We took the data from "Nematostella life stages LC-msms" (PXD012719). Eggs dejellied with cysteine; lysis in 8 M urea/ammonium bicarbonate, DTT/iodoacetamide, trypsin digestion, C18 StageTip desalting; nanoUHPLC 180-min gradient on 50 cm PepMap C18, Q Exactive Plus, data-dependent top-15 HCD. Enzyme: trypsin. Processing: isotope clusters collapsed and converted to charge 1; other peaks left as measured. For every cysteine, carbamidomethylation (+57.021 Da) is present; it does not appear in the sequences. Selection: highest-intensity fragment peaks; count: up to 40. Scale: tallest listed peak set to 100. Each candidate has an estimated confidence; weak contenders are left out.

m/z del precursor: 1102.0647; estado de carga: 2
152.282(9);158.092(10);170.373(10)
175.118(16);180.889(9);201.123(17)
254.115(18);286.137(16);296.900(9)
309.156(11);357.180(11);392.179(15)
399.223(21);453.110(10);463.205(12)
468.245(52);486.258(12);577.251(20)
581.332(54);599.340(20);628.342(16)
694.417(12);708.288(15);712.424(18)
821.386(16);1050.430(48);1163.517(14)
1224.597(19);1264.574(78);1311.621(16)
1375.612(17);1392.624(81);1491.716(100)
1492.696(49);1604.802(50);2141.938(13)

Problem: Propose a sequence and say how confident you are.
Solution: SIIDGLLVQTLNDLMNQCR - very high, 99%

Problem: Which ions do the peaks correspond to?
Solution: 1491.716 -> y12 | 1392.624 -> y11 | 1264.574 -> y10 | 581.332 -> b6-H2O | 468.245 -> b5-H2O | 1604.802 -> y13 | 1050.430 -> y8 | 399.223 -> int IIDG | 577.251 -> y4 | 599.340 -> b6 | 712.424 -> b7 | 1375.612 -> y11-NH3 | 201.123 -> b2 | 175.118 -> y1 | 286.137 -> int IDG | 821.386 -> y6 | 708.288 -> y5 | 1163.517 -> y9 | 486.258 -> b5 | 463.205 -> y3 | 694.417 -> b7-H2O | 158.092 -> y1-NH3

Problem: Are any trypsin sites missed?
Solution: It has none.